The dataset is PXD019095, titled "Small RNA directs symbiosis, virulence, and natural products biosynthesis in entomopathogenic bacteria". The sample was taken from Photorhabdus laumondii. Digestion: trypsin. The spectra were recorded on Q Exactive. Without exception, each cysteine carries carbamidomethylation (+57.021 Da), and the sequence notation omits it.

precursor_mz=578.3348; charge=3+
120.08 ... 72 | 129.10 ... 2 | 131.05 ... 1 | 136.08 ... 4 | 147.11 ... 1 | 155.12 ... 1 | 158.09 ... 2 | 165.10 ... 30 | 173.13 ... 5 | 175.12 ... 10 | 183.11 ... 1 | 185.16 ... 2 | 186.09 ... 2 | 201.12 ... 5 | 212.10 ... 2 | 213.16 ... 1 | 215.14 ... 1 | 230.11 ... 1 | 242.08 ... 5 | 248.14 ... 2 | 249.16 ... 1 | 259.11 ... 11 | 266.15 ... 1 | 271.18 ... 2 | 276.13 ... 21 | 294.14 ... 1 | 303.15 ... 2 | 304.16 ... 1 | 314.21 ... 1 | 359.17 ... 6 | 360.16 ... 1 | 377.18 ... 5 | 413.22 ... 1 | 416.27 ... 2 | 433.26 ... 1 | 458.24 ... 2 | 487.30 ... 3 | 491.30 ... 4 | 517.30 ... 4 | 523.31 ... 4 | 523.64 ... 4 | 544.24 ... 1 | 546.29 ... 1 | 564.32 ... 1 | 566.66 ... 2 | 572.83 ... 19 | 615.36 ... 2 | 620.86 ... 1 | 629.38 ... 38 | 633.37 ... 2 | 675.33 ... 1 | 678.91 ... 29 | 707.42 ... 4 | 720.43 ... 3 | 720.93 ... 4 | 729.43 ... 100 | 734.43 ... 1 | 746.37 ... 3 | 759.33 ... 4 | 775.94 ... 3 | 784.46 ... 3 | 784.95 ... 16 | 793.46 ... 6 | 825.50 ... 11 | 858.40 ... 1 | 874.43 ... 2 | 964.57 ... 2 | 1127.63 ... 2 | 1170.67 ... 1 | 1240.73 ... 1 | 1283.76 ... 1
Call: FQTVIYRPLQAGALR - confident, 99%
Modifications: none
Theoretical neutral mass: 1731.9784 Da
Mass error: +2.4 ppm
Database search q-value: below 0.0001
Taxon: Photorhabdus laumondii
Observed mass: 1731.983 Da
Interpreted peaks:
175.12  y1
487.30  y5
615.36  y6
825.50  y8
491.30  y9^2
572.83  y10^2
629.38  y11^2
678.91  y12^2
729.43  y13^2
793.46  y14^2
276.13  b2
377.18  b3
158.09  y1-17
271.18  y2-17
964.57  y9-17
1127.63  y10-17
564.32  y10-17^2
620.86  y11-17^2
720.43  y13-18^2
720.93  y13-17^2
784.46  y14-18^2
784.95  y14-17^2
259.11  b2-17
359.17  b3-18
360.16  b3-17
458.24  b4-18
248.14  a2
173.13  int. TV-28
183.11  int. TV-18
185.16  int. VI-28
201.12  int. TV
212.10  int. QT-18
213.16  int. VI
230.11  int. QT
314.21  int. TVI
433.26  int. IYR
120.08  immonium F
136.08  immonium Y